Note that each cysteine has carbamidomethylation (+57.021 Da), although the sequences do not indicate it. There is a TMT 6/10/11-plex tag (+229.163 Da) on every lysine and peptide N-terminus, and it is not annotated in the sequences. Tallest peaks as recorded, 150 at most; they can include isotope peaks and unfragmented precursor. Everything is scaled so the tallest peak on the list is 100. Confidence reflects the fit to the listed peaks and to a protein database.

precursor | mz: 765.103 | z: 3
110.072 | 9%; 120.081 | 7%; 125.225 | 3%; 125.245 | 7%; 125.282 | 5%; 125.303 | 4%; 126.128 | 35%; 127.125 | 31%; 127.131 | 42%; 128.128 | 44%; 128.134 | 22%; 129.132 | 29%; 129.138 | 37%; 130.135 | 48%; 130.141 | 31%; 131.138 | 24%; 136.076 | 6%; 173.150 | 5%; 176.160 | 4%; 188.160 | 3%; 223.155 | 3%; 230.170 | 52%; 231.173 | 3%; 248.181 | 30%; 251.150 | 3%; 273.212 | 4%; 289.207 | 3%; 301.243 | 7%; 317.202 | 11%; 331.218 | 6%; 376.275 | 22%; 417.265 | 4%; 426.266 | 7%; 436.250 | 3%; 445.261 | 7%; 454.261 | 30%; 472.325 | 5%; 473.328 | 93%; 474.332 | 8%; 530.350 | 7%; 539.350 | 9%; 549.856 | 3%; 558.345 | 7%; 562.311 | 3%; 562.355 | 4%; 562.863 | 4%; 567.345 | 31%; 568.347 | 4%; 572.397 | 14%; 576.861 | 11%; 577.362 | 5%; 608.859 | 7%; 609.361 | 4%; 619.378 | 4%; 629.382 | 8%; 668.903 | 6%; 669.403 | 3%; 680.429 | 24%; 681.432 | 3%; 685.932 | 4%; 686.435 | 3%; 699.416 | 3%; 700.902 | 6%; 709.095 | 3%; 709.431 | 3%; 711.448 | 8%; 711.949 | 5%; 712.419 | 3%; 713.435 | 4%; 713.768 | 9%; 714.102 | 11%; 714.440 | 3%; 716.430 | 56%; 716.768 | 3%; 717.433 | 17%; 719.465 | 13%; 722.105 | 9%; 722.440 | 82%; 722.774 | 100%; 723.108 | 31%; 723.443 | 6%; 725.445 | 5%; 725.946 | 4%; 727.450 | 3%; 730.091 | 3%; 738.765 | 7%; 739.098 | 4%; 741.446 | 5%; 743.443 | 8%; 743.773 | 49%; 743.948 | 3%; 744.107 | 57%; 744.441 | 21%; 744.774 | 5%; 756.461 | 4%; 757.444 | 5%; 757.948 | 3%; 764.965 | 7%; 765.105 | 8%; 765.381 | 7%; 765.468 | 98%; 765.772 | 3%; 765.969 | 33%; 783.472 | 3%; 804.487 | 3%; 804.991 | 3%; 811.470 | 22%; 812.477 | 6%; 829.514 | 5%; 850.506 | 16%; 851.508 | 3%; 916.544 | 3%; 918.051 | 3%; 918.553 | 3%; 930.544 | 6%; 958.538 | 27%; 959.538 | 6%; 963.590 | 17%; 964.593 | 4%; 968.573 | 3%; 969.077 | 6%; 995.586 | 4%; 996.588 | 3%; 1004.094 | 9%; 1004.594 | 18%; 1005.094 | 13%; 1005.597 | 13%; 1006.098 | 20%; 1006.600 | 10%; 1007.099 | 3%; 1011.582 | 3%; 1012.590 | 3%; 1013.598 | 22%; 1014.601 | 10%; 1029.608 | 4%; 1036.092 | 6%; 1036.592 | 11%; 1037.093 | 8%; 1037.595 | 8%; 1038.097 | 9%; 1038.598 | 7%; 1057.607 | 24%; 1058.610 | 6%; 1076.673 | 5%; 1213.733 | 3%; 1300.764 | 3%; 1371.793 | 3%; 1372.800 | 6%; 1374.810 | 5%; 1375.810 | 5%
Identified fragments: 126.128 reporter ion, 127.125 reporter ion, 127.131 reporter ion, 128.128 reporter ion, 128.134 reporter ion, 129.132 reporter ion, 129.138 reporter ion, 130.135 reporter ion, 130.141 reporter ion, 131.138 reporter ion, 230.170 whole tag, 231.173 whole tag M+1, 331.218 b1, 376.275 y1, 417.265 a2, 445.261 b2, 530.350 a3, 558.345 b3, 562.355 y2, 619.378 y3, 629.382 b4, 685.932 y8²⁺, 686.435 y8²⁺ M+1, 712.419 b5-CH4SO, 716.430 y4, 717.433 y4 M+1, 743.773 parent-CH4SO³⁺, 744.107 parent-CH4SO³⁺ M+1, 744.441 parent-CH4SO³⁺ M+2, 744.774 parent-CH4SO³⁺ M+3, 765.105 parent³⁺, 829.514 y5, 916.544 y6, 995.586 y7-H2O, 996.588 y7-H2O M+1, 1013.598 y7, 1014.601 y7 M+1
Sequence: TNLAM(ox)M(ox)KPSLPGWK, 99%
Elemental formula: C95[13C]12H176N21[15N]3O26S2
Theoretical neutral mass: 2292.2943 Da
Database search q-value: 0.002
Order not fixed by the main ion series: none

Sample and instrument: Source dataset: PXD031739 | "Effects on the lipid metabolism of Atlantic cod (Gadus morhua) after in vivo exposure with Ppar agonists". In terms of species, the sample is from Gadus morhua. The sample: material: liver. The peptides come from proteins digested with trypsin. Instrument used: Q Exactive. Fragmentation used: HCD.